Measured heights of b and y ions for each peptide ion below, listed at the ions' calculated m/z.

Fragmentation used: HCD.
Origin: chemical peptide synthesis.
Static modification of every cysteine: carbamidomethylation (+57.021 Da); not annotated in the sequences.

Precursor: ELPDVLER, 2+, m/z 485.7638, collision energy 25
175.119;2% = y1
243.134;12% = b2
304.162;3% = y2
364.701;100% = y6++
417.246;8% = y3
421.243;1% = y7++
516.314;4% = y4
554.282;1% = b5
631.341;5% = y5
728.394;37% = y6
841.478;1% = y7

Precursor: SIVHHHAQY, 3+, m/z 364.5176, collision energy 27
182.081;96% = y1
201.123;64% = b2
219.129;2% = b4++
300.192;4% = b3
310.140;7% = y2
328.151;13% = y5++
356.188;100% = b6++
381.177;2% = y3
391.706;55% = b7++
396.680;39% = y6++
437.251;12% = b4
446.215;72% = y7++
455.736;57% = b8++
502.757;10% = y8++
518.236;10% = y4
574.310;27% = b5
655.295;21% = y5
711.369;27% = b6
782.406;25% = b7
792.354;5% = y6

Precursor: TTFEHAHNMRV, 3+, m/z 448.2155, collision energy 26
118.086;18% = y1
203.103;13% = b2
432.716;27% = y7++
497.238;14% = y8++
519.271;12% = y4
535.230;6% = b9++
570.772;100% = y9++
621.296;32% = y10++
656.330;11% = y5
727.367;18% = y6
864.426;7% = y7

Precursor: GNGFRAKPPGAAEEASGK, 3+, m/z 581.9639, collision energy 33
147.113;52% = y1
204.134;34% = y2
291.166;17% = y3
362.203;15% = y4
414.727;72% = b8++
458.722;36% = y10++
507.249;96% = y11++
532.263;10% = b5
562.802;12% = b12++
627.323;14% = b13++
691.326;23% = y7
691.844;24% = b14++
727.363;19% = b15++
731.395;100% = b7
762.363;27% = y8
770.879;11% = b16++
786.910;19% = y16++
819.384;37% = y9
916.437;83% = y10

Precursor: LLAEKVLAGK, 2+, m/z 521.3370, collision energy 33
147.113;8% = y1
204.134;13% = y2
227.175;36% = b2
275.171;13% = y3
298.213;6% = b3
308.213;3% = y6++
372.734;3% = y7++
388.255;17% = y4
408.253;34% = y8++
427.255;3% = b4
464.795;39% = y9++
487.324;16% = y5
555.350;2% = b5
615.419;19% = y6
654.419;7% = b6
744.461;24% = y7
767.503;3% = b7
815.499;100% = y8
838.540;2% = b8
928.583;14% = y9

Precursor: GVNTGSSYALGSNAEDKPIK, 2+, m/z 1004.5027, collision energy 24
147.113;6% = y1
157.097;4% = b2
260.197;1% = y2
271.140;8% = b3
357.250;40% = y3
372.188;10% = b4
429.209;5% = b5
485.345;50% = y4
516.241;9% = b6
600.372;12% = y5
603.273;5% = b7
729.414;6% = y6
746.886;5% = y14++
766.337;8% = b8
790.402;9% = y15++
800.451;7% = y7
818.912;14% = y16++
837.374;14% = b9
869.436;26% = y17++
914.494;7% = y8
926.458;54% = y18++
931.450;6% = b19++
950.458;23% = b10
975.992;2% = y19++
1001.526;20% = y9
1007.479;4% = b11
1058.548;100% = y10
1094.511;3% = b12
1171.632;47% = y11
1208.554;2% = b13
1242.669;54% = y12
1279.591;3% = b14
1405.732;27% = y13
1408.634;4% = b15
1492.764;20% = y14
1523.661;17% = b16
1579.796;11% = y15
1636.818;15% = y16
1651.756;12% = b17
1737.865;2% = y17
1851.908;2% = y18

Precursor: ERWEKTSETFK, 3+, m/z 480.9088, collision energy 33
147.113;100% = y1
286.151;31% = b2
294.181;37% = y2
356.679;4% = y6++
395.229;34% = y3
415.711;21% = b6++
523.749;5% = b8++
524.271;19% = y4
574.273;19% = b9++
601.273;83% = b4
611.304;68% = y5
712.351;57% = y6
729.368;56% = b5
830.416;4% = b6
840.446;7% = y7

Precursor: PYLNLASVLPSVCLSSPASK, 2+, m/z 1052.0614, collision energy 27
261.123;11% = b2
374.207;9% = b3
402.235;10% = y4
488.250;20% = b4
576.299;8% = y6
601.334;20% = b5
672.372;19% = b6
759.404;6% = b7
849.413;8% = y8
858.472;11% = b8
971.556;24% = b9
1132.567;100% = y11
1245.651;54% = y12
1344.719;20% = y13
1431.751;40% = y14
1502.788;29% = y15
1615.872;6% = y16
1729.915;6% = y17